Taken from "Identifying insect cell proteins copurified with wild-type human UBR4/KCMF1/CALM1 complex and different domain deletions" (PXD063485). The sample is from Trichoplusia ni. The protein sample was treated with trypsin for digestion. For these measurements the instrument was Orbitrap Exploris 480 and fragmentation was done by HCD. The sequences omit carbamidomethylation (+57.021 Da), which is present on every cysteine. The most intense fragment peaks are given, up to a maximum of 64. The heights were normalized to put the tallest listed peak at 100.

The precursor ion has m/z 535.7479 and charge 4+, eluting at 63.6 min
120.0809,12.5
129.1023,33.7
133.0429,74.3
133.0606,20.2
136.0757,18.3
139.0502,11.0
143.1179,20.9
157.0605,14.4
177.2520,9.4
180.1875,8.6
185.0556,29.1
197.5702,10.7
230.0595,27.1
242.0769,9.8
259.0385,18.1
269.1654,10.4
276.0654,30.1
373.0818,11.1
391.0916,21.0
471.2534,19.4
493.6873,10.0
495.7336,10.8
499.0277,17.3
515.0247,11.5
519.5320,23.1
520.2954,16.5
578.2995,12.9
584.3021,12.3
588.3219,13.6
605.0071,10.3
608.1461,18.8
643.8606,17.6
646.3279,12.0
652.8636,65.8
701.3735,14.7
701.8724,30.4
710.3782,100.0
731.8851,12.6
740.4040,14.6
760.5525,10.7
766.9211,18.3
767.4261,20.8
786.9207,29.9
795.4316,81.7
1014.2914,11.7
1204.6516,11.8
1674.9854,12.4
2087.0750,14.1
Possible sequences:
  CDDCGLDFSRYTLPRHK - good
Formula: C90H138N28O29S2 | Precursor error: -0.0 ppm | Intensity explained: 57% | Bonds covered: 7 of 16 | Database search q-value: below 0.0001 | Taxon: Trichoplusia ni | Neutral mass: 2138.962 Da
Peak labels:
  710.3782 y11^2
  795.4316 y13^2
  133.0429 a1
  652.8636 y10^2
  129.1023 y1-H2O
  276.0654 b2
  786.9207 y13-NH3^2
  391.0916 b3
  767.4261 y12^2+i
  608.1461 b5
  766.9211 y12^2
  136.0757 imm. Y
  643.8606 y10-H2O^2
  520.2954 y4-NH3
  701.3735 y11-H2O^2
  120.0809 imm. F
  373.0818 b3-H2O
  269.1654 y4^2